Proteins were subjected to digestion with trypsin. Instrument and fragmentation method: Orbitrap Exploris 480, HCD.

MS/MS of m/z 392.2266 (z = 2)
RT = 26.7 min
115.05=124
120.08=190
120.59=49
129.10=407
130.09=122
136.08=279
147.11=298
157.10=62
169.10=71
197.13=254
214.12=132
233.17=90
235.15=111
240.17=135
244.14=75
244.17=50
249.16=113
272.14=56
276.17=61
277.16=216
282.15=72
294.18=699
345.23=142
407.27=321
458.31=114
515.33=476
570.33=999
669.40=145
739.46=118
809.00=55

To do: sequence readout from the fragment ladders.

The 2+ precursor at m/z 392.2266 corresponds to a neutral mass of 782.439 Da.

Start at 19.018 (water plus a proton) and follow the y series from the C-terminus:
y1 147.11: +128.09 = K
y2 294.18: +147.07 = F
y3 407.27: +113.09 = L/I
y4 570.33: +163.06 = Y
y5 669.40: +99.07 = V
From the final y ion to the whole peptide (MH+): 114.05 = a gap consistent with N, or G + G

Here is the b series, read from the N-terminus and starting from a proton (1.007):
b? 115.05: +114.04 = a gap consistent with N, or G + G
b? 214.12: +99.07 = V

That gives [114.04]VYLFK; these steps do not settle the rest. I and L are not distinguished.

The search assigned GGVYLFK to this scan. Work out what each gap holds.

Gap 114.04 -> GG (114.043)
The peptide's calculated mass is 782.433 Da.

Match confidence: very high, 99%
Peak labels: b2 (115.05), immonium F (120.08), y1-H2O (129.10), y1-NH3 (130.09), immonium Y (136.08), y1 (147.11), internal-GV (157.10), b3 (214.12), y2-H2O (276.17), y2-NH3 (277.16), y2 (294.18), y3 (407.27), y4 (570.33), y5 (669.40)